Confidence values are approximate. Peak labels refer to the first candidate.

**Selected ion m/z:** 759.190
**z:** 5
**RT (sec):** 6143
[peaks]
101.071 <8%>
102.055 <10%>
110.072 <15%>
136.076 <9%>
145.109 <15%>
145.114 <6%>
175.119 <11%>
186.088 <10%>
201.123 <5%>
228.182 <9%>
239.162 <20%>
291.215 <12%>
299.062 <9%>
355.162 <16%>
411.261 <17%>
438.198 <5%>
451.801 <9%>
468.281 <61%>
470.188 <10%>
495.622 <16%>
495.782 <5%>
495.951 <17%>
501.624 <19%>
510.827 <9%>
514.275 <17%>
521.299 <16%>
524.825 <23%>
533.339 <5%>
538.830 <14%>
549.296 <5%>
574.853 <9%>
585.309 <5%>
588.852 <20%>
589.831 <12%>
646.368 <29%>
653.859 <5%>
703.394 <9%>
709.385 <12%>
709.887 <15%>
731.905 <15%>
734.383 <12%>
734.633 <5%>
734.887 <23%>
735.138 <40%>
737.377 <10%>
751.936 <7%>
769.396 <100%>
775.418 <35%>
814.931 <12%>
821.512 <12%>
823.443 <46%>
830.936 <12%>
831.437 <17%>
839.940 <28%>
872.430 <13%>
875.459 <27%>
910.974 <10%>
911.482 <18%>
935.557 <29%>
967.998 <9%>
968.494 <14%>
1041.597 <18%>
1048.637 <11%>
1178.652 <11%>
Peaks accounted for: 101.071 -> imm(Q); 102.055 -> imm(E); 110.072 -> imm(H); 136.076 -> imm(Y); 145.109 -> whole tag; 175.119 -> y(1); 186.088 -> int QG; 411.261 -> b(4)(2+); 468.281 -> b(5)(2+); 514.275 -> y(5); 521.299 -> y(9)(2+); 524.825 -> b(6)(2+); 585.309 -> y(6); 588.852 -> b(7)(2+); 589.831 -> y(10)(2+); 646.368 -> b(8)(2+); 653.859 -> y(11)(2+); 703.394 -> y(12)(2+); 709.385 -> b(10)-H3PO4(2+); 709.887 -> b(10)-H3PO4(2+) iso1; 731.905 -> y(13)(2+); 769.396 -> y(8); 775.418 -> y(14)(2+); 821.512 -> b(4); 823.443 -> b(12)-H3PO4(2+); 830.936 -> y(15)-H2O(2+); 831.437 -> y(15)-NH3(2+); 839.940 -> y(15)(2+); 872.430 -> b(12)(2+); 875.459 -> y(16)(2+); 910.974 -> y(17)(2+); 911.482 -> y(17)(2+) iso1; 935.557 -> b(5); 968.494 -> y(18)(2+); 1041.597 -> y(9); 1048.637 -> b(6); 1178.652 -> y(10)
Sequence: [+144.1021]-K[+144.1021]IYQNIQDGS[+79.9663]LDLDAAESGVQHK[+144.1021]PSAPQGGR 0.95
PTMs: an iTRAQ 4-plex tag on the N-terminus, an iTRAQ 4-plex tag on K1, phosphorylation on S10 and an iTRAQ 4-plex tag on K23
Calculated monoisotopic mass: 3790.9005 Da
Intensity explained: 70%
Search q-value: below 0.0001
Measured neutral mass: 3790.914 Da

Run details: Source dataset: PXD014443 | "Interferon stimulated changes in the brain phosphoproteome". Sample organism: Mus musculus. Conditions of this sample: material: primary astrocytes; extract: singly phosphorylated peptides; fraction: 2. Proteolysis: trypsin. These spectra were measured on Q Exactive.